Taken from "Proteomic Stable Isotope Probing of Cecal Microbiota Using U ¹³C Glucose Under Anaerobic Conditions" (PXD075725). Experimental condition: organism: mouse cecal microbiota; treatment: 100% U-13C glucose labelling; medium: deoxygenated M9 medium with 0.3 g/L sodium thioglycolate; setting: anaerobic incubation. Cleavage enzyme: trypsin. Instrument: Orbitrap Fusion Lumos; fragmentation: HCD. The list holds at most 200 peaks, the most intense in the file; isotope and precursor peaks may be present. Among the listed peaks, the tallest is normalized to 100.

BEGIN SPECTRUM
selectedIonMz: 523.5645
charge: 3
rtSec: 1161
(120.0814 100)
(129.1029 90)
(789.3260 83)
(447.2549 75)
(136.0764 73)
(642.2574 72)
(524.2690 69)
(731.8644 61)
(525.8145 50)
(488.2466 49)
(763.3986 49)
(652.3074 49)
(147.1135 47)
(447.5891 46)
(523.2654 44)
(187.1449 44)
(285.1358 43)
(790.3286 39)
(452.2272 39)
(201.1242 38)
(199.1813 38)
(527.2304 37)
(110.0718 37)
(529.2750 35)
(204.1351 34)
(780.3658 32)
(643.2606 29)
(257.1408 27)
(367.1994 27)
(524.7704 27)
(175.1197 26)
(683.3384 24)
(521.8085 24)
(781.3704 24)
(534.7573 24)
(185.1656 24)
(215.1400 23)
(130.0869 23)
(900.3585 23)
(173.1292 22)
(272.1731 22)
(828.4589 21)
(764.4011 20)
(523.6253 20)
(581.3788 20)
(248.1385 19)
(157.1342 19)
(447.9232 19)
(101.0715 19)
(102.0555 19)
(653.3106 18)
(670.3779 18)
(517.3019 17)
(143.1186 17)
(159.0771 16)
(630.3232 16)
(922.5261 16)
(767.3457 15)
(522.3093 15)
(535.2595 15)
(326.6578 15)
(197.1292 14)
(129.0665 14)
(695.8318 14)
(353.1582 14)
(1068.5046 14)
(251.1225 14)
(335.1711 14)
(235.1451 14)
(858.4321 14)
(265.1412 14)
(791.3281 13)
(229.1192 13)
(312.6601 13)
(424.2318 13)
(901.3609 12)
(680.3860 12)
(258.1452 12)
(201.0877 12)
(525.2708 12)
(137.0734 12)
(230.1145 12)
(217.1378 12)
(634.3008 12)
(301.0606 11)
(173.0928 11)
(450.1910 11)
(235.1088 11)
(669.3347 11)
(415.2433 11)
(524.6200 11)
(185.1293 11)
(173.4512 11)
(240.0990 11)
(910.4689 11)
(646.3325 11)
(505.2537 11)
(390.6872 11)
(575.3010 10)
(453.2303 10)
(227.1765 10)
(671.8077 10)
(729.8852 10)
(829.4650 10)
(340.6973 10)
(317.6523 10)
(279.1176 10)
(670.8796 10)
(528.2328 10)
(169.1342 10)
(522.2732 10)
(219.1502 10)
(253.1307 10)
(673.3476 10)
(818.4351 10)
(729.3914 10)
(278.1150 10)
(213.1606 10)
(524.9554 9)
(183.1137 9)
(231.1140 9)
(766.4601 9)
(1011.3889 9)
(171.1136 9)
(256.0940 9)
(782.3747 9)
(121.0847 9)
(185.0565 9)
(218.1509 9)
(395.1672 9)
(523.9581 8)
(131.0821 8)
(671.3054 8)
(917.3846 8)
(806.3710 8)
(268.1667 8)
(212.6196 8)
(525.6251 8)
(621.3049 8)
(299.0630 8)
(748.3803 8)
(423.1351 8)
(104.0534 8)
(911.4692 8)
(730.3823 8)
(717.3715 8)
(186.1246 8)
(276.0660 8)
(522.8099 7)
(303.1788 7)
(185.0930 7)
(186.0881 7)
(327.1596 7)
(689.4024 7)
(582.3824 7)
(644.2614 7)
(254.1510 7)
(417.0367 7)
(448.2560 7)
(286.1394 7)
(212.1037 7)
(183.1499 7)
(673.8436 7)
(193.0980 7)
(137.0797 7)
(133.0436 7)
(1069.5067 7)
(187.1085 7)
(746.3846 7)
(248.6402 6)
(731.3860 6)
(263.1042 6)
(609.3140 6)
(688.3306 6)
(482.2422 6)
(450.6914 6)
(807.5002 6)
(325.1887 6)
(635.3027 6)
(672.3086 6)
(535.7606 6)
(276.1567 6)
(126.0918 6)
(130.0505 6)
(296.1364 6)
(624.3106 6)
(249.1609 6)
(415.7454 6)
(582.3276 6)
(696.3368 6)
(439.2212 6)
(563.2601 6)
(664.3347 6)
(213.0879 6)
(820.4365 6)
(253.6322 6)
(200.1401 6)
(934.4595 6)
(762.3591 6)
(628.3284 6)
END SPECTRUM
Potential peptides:
#1 TGHGVAEQFDC(cam)YGK (confidence 99%)
Modifications: carbamidomethylation on C11 | Molecular formula: C67H97N19O23S | Bonds covered: 11 of 13 | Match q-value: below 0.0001
Annotation: 120.0814 = imm(F), 129.1029 = y(1)-H2O, 789.3260 = y(6), 136.0764 = imm(Y), 642.2574 = y(5), 652.3074 = b(7), 147.1135 = y(1), 790.3286 = y(6)+i, 452.2272 = b(5), 527.2304 = y(4), 110.0718 = imm(H), 204.1351 = y(2), 780.3658 = b(8), 643.2606 = y(5)+i, 367.1994 = y(3), 781.3704 = b(8)+i, 130.0869 = y(1)-NH3, 900.3585 = y(7)-NH3, 101.0715 = imm(Q), 102.0555 = imm(E), 653.3106 = b(7)+i, 159.0771 = b(2), 326.6578 = b(7)²⁺, 353.1582 = b(4), 791.3281 = y(6)+2i, 424.2318 = a(5), 901.3609 = y(7)-NH3+i, 634.3008 = b(7)-H2O, 450.1910 = y(7)-H2O²⁺, 505.2537 = b(6)-H2O, 390.6872 = b(8)²⁺, 453.2303 = b(5)+i, 317.6523 = b(7)-H2O²⁺, 528.2328 = y(4)+i, 253.1307 = b(6)-H2O²⁺, 782.3747 = b(8)+2i, 121.0847 = imm(F)+i, 395.1672 = y(6)²⁺, 131.0821 = a(2), 917.3846 = y(7), 423.1351 = FDC(cam) internal, 186.1246 = y(2)-H2O, 327.1596 = b(7)²⁺+i, 644.2614 = y(5)+2i, 137.0797 = imm(Y)+i, 133.0436 = imm(C(cam)), 187.1085 = y(2)-NH3, 450.6914 = y(7)-H2O²⁺+i, 635.3027 = b(7)-H2O+i, 296.1364 = b(3), 624.3106 = a(7), 253.6322 = b(6)-H2O²⁺+i, 762.3591 = b(8)-H2O